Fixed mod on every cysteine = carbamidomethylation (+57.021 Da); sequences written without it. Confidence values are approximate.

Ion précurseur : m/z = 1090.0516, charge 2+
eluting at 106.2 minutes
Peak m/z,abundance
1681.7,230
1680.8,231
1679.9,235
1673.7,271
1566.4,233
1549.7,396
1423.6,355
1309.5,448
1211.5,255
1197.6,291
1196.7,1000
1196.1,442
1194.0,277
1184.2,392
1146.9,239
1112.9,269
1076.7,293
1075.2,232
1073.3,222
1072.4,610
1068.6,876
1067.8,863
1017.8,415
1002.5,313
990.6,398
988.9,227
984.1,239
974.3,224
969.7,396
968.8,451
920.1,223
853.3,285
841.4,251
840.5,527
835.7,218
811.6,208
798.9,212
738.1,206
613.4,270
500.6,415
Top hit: TMADSSYNLEVQNILSFLK(+6)
Reliability: very strong, 99%
Mods: a heavy SILAC label on K19
Elemental formula: C90[13C]6H153N23O32S
Calculated mass: 2178.0974 Da
Precursor error: -4.0 ppm
Intensity explained: 48%
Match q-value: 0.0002
From protein: Fermitin family homolog 2 (Fermt2, Q8CIB5)
Position in protein: 479-497
Order not shown by the fragments: T1-M2, A3-S5, S6-Y7, N13-I14, S16-K19
Matched peaks:
500.6	y4
613.4	y5 +L
840.5	y7 +NI
968.8	y8 +Q
1067.8	y9 +V
1196.7	y10 +E
1309.5	y11 +L
1423.6	y12 +N
1673.7	y14 +SY
974.3	y17++ +ADS
1211.5	b11
1679.9	b15
853.3	b8-NH3
1549.7	b14-NH3
841.4	y7 isotope
1197.6	y10 isotope
1680.8	b15 isotope

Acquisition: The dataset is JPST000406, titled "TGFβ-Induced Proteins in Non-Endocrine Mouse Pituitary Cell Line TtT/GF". The sample analysed here came from Mus musculus. Experimental condition: strain: TtT/GF; material: cultured cells; silac mix: vehicle (light) and TGFβ (heavy); fraction: fraction 3. Cleavage enzyme: trypsin. Measured on LTQ Orbitrap. Fragment tolerance: 0.5 m/z.